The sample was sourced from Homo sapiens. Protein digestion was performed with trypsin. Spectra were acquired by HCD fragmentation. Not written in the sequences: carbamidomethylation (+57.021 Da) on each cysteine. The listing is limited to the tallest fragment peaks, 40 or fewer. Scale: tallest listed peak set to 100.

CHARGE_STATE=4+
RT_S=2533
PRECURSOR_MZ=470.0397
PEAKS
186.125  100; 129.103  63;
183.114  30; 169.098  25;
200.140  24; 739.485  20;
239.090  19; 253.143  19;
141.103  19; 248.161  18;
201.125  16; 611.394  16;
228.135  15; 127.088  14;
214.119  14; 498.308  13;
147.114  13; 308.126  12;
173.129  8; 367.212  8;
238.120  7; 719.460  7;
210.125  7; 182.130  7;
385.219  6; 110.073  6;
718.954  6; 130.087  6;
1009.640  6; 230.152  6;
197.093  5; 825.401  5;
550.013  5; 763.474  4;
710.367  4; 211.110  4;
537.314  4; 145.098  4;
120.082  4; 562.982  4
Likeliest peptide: NVQVSLVKNGVKILHTK
Chance of being right: 99%
Mods: none
Theoretical neutral mass: 1876.1258 Da
Precursor mass error: +2.1 ppm
Bond coverage: 8 of 16
Matched peaks: 186.125 (a2); 129.103 (y1-H2O); 183.114 (int. SL-H2O); 200.140 (int. VQ-CO); 739.485 (y6); 248.161 (y2); 201.125 (int. SL); 611.394 (y5); 228.135 (int. VQ); 214.119 (b2); 498.308 (y4); 147.114 (y1); 173.129 (int. SL-CO); 367.212 (y3-H2O); 719.460 (y13^2 isotope); 385.219 (y3); 110.073 (Imm-H); 718.954 (y13^2); 130.087 (y1-NH3); 230.152 (y2-H2O); 197.093 (b2-NH3)